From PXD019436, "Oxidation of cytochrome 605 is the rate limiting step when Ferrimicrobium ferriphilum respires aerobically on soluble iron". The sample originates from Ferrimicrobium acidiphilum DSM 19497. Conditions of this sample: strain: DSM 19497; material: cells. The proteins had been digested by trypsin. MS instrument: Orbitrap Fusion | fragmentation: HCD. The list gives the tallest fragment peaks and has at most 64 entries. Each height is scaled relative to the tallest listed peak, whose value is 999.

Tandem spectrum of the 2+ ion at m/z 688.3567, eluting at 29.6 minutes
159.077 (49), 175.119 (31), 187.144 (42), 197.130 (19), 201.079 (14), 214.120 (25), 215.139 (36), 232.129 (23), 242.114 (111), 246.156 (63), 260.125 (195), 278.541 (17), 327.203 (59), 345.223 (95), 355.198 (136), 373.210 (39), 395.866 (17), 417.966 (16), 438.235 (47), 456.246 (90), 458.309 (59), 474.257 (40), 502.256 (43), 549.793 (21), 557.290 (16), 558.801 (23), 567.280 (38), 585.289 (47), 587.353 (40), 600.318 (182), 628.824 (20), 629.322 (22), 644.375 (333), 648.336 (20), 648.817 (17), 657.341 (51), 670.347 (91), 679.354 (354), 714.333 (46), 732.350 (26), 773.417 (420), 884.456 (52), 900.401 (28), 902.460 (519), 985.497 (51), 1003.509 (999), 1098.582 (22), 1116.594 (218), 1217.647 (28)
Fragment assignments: 175.12 [y1] | 246.16 [y2] | 345.22 [y3] | 458.31 [y4] | 587.35 [y5] | 644.38 [y6] | 773.42 [y7] | 902.46 [y8] | 1003.51 [y9] | 502.26 [y9 2+] | 1116.59 [y10] | 558.80 [y10 2+] | 1217.65 [y11] | 159.08 [b2] | 260.13 [b3] | 373.21 [b4] | 474.26 [b5] | 732.35 [b7] | 884.46 [y8-H2O] | 985.50 [y9-H2O] | 1098.58 [y10-H2O] | 549.79 [y10-H2O 2+] | 600.32 [y11-H2O 2+] | 628.82 [y12-H2O 2+] | 629.32 [y12-NH3 2+] | 242.11 [b3-H2O] | 355.20 [b4-H2O] | 456.25 [b5-H2O] | 585.29 [b6-H2O] | 714.33 [b7-H2O] | 900.40 [b9-H2O] | 232.13 [a3] | 679.35 [precursor-H2O 2+] | 187.14 [internal TL-CO] | 197.13 [internal TL-H2O] | 215.14 [internal TL]
Peptide call: TGTLTEEGEIVAR
Confidence: 99%
Mass error: -0.2 ppm
Cleavages seen: 11 of 12
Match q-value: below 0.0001
Observed mass: 1374.699 Da